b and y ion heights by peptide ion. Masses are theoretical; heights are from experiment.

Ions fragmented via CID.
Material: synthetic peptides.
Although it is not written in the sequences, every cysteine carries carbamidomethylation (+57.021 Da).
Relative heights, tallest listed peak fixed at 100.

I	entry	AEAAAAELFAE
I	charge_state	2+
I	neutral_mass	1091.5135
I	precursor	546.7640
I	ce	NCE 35
> mz 945.468, y 16, annotation b10
> mz 892.441, y 1, annotation y9
> mz 874.430, y 18, annotation b9
> mz 821.404, y 2, annotation y8
> mz 750.367, y 8, annotation y7
> mz 727.362, y 20, annotation b8
> mz 679.330, y 28, annotation y6
> mz 614.278, y 37, annotation b7
> mz 608.293, y 100, annotation y5
> mz 485.235, y 83, annotation b6
> mz 479.250, y 32, annotation y4
> mz 414.198, y 19, annotation b5
> mz 366.166, y 14, annotation y3
> mz 343.161, y 5, annotation b4
> mz 272.124, y 3, annotation b3
> mz 219.098, y 9, annotation y2
> mz 201.087, y 2, annotation b2

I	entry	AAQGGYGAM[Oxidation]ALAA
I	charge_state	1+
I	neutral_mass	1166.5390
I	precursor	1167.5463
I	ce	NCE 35
> mz 1078.499, y 100, annotation b12
> mz 1025.472, y 11, annotation y11
> mz 1007.461, y 78, annotation b11
> mz 897.413, y 12, annotation y10
> mz 894.377, y 16, annotation b10
> mz 840.392, y 4, annotation y9
> mz 823.340, y 9, annotation b9
> mz 783.371, y 3, annotation y8
> mz 676.305, y 5, annotation b8
> mz 620.307, y 2, annotation y7

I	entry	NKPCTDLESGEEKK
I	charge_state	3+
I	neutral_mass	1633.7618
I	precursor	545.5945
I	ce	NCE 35
> mz 958.430, y 3, annotation b8
> mz 919.473, y 2, annotation y8
> mz 829.387, y 3, annotation b7
> mz 806.389, y 5, annotation y7
> mz 744.835, y 5, annotation b13++
> mz 716.303, y 14, annotation b6
> mz 696.819, y 100, annotation y12++
> mz 680.788, y 6, annotation b12++
> mz 677.346, y 16, annotation y6
> mz 648.293, y 3, annotation y11++
> mz 616.267, y 1, annotation b11++
> mz 590.314, y 5, annotation y5
> mz 523.235, y 2, annotation b9++
> mz 479.719, y 2, annotation b8++
> mz 460.240, y 13, annotation y8++
> mz 404.250, y 2, annotation y3
> mz 403.698, y 2, annotation y7++
> mz 358.655, y 2, annotation b6++
> mz 339.177, y 6, annotation y6++
> mz 295.661, y 1, annotation y5++
> mz 275.208, y 4, annotation y2
> mz 243.145, y 4, annotation b2

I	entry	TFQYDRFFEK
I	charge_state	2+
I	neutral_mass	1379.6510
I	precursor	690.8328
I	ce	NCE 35
> mz 1234.553, y 83, annotation b9
> mz 1132.542, y 54, annotation y8
> mz 1105.510, y 59, annotation b8
> mz 1004.484, y 75, annotation y7
> mz 958.442, y 22, annotation b7
> mz 841.420, y 34, annotation y6
> mz 811.373, y 20, annotation b6
> mz 726.393, y 100, annotation y5
> mz 655.272, y 31, annotation b5
> mz 640.309, y 53, annotation y9++
> mz 617.780, y 5, annotation b9++
> mz 570.292, y 21, annotation y4
> mz 566.775, y 96, annotation y8++
> mz 553.259, y 9, annotation b8++
> mz 540.245, y 12, annotation b4
> mz 502.745, y 3, annotation y7++
> mz 479.725, y 2, annotation b7++
> mz 423.224, y 15, annotation y3
> mz 421.214, y 2, annotation y6++
> mz 377.182, y 14, annotation b3
> mz 363.700, y 2, annotation y5++
> mz 276.155, y 19, annotation y2
> mz 249.123, y 15, annotation b2

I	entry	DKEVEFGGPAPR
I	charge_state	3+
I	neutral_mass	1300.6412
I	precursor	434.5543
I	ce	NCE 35
> mz 862.394, y 26, annotation b8
> mz 805.373, y 21, annotation b7
> mz 748.351, y 22, annotation b6
> mz 701.373, y 6, annotation y7
> mz 601.283, y 40, annotation b5
> mz 564.272, y 1, annotation b11++
> mz 554.305, y 31, annotation y6
> mz 529.767, y 5, annotation y10++
> mz 515.746, y 6, annotation b10++
> mz 497.283, y 33, annotation y5
> mz 480.227, y 2, annotation b9++
> mz 472.240, y 20, annotation b4
> mz 465.246, y 3, annotation y9++
> mz 440.262, y 53, annotation y4
> mz 415.711, y 19, annotation y8++
> mz 403.190, y 27, annotation b7++
> mz 374.679, y 17, annotation b6++
> mz 373.172, y 5, annotation b3
> mz 351.190, y 62, annotation y7++
> mz 343.209, y 18, annotation y3
> mz 301.145, y 7, annotation b5++
> mz 277.656, y 31, annotation y6++
> mz 272.172, y 24, annotation y2
> mz 249.145, y 52, annotation y5++
> mz 244.129, y 3, annotation b2
> mz 220.634, y 100, annotation y4++
> mz 175.119, y 5, annotation y1

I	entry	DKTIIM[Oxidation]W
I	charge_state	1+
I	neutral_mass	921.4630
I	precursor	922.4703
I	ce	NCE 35
> mz 807.443, y 23, annotation y6
> mz 718.380, y 96, annotation b6
> mz 679.348, y 27, annotation y5
> mz 578.301, y 11, annotation y4
> mz 571.345, y 100, annotation b5
> mz 465.217, y 38, annotation y3
> mz 458.261, y 29, annotation b4
> mz 352.133, y 18, annotation y2
> mz 345.177, y 6, annotation b3

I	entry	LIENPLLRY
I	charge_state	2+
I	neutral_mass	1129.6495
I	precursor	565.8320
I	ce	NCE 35
> mz 1017.573, y 2, annotation y8
> mz 949.583, y 8, annotation b8
> mz 904.489, y 100, annotation y7
> mz 793.482, y 10, annotation b7
> mz 775.446, y 52, annotation y6
> mz 680.398, y 7, annotation b6
> mz 661.403, y 63, annotation y5
> mz 509.290, y 8, annotation y8++
> mz 475.295, y 67, annotation b8++
> mz 470.261, y 21, annotation b4
> mz 452.748, y 24, annotation y7++
> mz 451.266, y 17, annotation y3
> mz 388.227, y 1, annotation y6++
> mz 356.218, y 15, annotation b3
> mz 338.182, y 38, annotation y2
> mz 331.205, y 5, annotation y5++
> mz 227.175, y 35, annotation b2
> mz 182.081, y 5, annotation y1

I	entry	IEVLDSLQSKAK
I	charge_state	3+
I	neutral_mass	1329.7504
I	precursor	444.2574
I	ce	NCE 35
> mz 657.345, y 1, annotation b6
> mz 609.340, y 29, annotation y11++
> mz 570.313, y 2, annotation b5
> mz 561.336, y 3, annotation y5
> mz 544.819, y 100, annotation y10++
> mz 495.285, y 13, annotation y9++
> mz 438.743, y 8, annotation y8++
> mz 433.277, y 2, annotation y4
> mz 381.229, y 9, annotation y7++
> mz 342.202, y 2, annotation b3
> mz 243.134, y 15, annotation b2

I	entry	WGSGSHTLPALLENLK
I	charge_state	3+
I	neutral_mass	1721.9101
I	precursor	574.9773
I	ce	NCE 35
> mz 1107.558, y 1, annotation b11
> mz 1010.624, y 2, annotation y9
> mz 994.474, y 4, annotation b10
> mz 897.540, y 56, annotation y8
> mz 826.384, y 29, annotation b8
> mz 800.488, y 8, annotation y7
> mz 788.910, y 5, annotation b15++
> mz 768.923, y 19, annotation y15++
> mz 740.412, y 30, annotation y14++
> mz 732.367, y 3, annotation b14++
> mz 729.451, y 20, annotation y6
> mz 713.300, y 2, annotation b7
> mz 696.896, y 10, annotation y13++
> mz 675.346, y 3, annotation b13++
> mz 668.385, y 2, annotation y12++
> mz 616.366, y 37, annotation y5
> mz 612.253, y 2, annotation b6
> mz 610.825, y 9, annotation b12++
> mz 556.340, y 14, annotation y10++
> mz 554.283, y 13, annotation b11++
> mz 505.816, y 7, annotation y9++
> mz 503.282, y 24, annotation y4
> mz 497.741, y 8, annotation b10++
> mz 475.194, y 2, annotation b5
> mz 462.222, y 4, annotation b9++
> mz 449.274, y 100, annotation y8++
> mz 413.696, y 12, annotation b8++
> mz 374.240, y 5, annotation y3
> mz 365.229, y 6, annotation y6++
> mz 357.154, y 3, annotation b7++
> mz 331.140, y 3, annotation b3
> mz 308.687, y 4, annotation y5++
> mz 244.108, y 3, annotation b2